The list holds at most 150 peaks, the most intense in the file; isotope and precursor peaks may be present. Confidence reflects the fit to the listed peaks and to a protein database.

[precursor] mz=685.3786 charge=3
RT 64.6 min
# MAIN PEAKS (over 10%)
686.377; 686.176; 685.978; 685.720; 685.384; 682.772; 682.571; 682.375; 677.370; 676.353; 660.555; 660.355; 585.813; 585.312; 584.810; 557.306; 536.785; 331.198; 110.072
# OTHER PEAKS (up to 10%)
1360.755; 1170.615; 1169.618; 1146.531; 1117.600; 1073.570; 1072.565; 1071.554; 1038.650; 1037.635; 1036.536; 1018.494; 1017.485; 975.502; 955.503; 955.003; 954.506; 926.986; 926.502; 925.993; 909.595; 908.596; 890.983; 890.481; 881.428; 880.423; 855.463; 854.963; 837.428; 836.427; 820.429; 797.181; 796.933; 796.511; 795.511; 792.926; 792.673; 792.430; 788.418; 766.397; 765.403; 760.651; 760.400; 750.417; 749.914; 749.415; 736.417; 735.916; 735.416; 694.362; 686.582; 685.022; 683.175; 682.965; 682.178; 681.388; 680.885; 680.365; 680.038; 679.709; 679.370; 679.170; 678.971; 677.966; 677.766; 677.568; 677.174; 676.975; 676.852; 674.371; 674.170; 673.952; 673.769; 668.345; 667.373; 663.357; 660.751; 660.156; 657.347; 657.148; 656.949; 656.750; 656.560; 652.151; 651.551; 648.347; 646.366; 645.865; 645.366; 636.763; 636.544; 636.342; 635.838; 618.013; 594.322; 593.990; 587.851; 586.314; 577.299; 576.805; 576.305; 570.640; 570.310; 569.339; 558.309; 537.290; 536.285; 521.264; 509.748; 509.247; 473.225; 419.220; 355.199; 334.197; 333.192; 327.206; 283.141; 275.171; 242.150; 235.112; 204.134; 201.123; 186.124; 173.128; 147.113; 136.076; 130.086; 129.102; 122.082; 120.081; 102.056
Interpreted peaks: y1+ 147.113 | y2+ 204.134 | y3+ 275.171 | y6+ 557.306 | y7+ 694.362 | y8+ 765.403 | y9+ 880.423 | y10+ 1017.485 | y10++ 509.247 | y11+ 1146.531 | b5+ 569.339 | b7+ 795.511 | b8+ 908.596 | b9+ 1037.635 | b10++ 587.851 | b11++ 645.366 | b12+ 1360.755 | b12++ 680.885 | b13++ 749.415 | b15++ 854.963 | b16++ 890.481 | b17++ 925.993 | b18++ 954.506 | y1-H2O+ 129.102 | y1-NH3+ 130.086 | y2-H2O+ 186.124 | b2-NH3++ 120.081 | precursor-H2O+++ 679.370 | PNA internal 283.141 | imm(E) 102.056 | imm(H) 110.072 | y10++ iso1 509.748 | y6+ iso1 558.309 | b11++ iso1 645.865 | b11++ iso2 646.366 | precursor-H2O+++ iso1 679.709 | precursor-H2O+++ iso2 680.038 | b12++ iso1 681.388 | b13++ iso1 749.914 | b13++ iso2 750.417 | b7+ iso1 796.511 | b15++ iso1 855.463 | y9+ iso1 881.428 | b16++ iso1 890.983 | b8+ iso1 909.595 | b17++ iso1 926.502 | b18++ iso1 955.003 | b18++ iso2 955.503 | y10+ iso1 1018.494
Interpretation: VRLAELLLEHDAHPNAAGK
Est. probability: 0.99
PTMs: none | Mass error: +3.5 ppm | Explained intensity: 19% | Bonds covered: 12 of 18 | From protein: Ankyrin-1 (Ank1, Q02357) | Location: 545-563 | Organism: Mus musculus | Residues the ladder does not order: V1-E5, P14-N15

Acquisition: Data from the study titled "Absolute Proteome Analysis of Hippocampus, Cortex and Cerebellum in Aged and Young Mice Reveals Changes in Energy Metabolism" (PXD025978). This one is from Mus musculus. Conditions of this sample: strain: C57BL/10J; extract: SDS lysate, MED FASP LysC and trypsin digest. The protease used was trypsin. The fragmentation method was HCD, and the measurements were made on Q Exactive HF.